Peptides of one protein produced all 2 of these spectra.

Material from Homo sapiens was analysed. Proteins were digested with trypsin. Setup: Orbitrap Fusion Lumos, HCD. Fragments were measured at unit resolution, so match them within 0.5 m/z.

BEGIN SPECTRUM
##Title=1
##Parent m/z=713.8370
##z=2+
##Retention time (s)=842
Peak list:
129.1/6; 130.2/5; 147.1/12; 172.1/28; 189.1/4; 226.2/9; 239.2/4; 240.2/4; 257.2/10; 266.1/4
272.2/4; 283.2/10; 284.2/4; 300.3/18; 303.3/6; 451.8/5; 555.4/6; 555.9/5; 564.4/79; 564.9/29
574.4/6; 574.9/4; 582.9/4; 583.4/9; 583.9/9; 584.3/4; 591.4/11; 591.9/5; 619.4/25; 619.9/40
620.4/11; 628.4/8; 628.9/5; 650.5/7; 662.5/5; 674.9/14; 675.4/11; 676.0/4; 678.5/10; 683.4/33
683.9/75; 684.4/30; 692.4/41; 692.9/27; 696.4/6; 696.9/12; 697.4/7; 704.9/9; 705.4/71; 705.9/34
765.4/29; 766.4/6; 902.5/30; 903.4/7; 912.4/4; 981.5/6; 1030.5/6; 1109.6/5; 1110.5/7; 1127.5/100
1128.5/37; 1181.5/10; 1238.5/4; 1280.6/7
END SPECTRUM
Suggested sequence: [+43.0058]-QQPQHSSSSNGVK (0.90)
Fragment ions: 129.1 y1-H2O, 147.1 y1, 172.1 b1, 272.2 a2, 283.2 b2-NH3, 300.3 b2, 303.3 y3, 451.8 y9^2+, 555.4 y11-H2O^2+, 564.4 y11^2+, 574.4 y6-NH3, 591.4 y6, 619.4 y12-H2O^2+, 628.4 y12^2+, 662.5 b5, 678.5 y7, 704.9 p-H2O^2+, 765.4 y8, 766.4 y8 isotope, 902.5 y9, 903.4 y9 isotope, 1030.5 y10, 1109.6 y11-H2O, 1110.5 y11-NH3, 1127.5 y11, 1128.5 y11 isotope, 1181.5 b11, 1238.5 y12-NH3, 1280.6 b12

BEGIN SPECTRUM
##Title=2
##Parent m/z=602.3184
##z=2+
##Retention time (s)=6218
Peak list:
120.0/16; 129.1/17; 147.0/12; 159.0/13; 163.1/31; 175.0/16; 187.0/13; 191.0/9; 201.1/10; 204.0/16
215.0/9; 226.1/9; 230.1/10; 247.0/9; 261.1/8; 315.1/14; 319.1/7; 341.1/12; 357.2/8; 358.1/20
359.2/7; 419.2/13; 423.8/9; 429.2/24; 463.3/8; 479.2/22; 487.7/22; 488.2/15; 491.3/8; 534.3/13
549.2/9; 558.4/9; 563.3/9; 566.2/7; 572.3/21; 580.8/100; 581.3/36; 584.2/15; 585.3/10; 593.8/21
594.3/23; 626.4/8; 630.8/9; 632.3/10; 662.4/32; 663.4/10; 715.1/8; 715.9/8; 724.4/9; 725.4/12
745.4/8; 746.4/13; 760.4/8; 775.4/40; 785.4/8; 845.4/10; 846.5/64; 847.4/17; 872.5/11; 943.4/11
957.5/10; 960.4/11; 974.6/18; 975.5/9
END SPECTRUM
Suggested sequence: [+43.0058]-WQAIKDLMR (0.90)
Fragment ions: 159.0 imm(W), 175.0 y1, 230.1 b1, 341.1 b2-NH3, 358.1 b2, 419.2 y3, 423.8 y7^2+, 429.2 b3, 534.3 y4, 662.4 y5, 663.4 y5 isotope, 775.4 y6, 785.4 b6, 846.5 y7, 847.4 y7 isotope, 974.6 y8, 975.5 y8 isotope

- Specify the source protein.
  Myelin expression factor 2 (MYEF2, Q9P2K5).

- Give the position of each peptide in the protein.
  QQPQHSSSSNGVK (41-53), WQAIKDLMR (113-121).

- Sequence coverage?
  Residue count: 22 covered of 600 total (4%).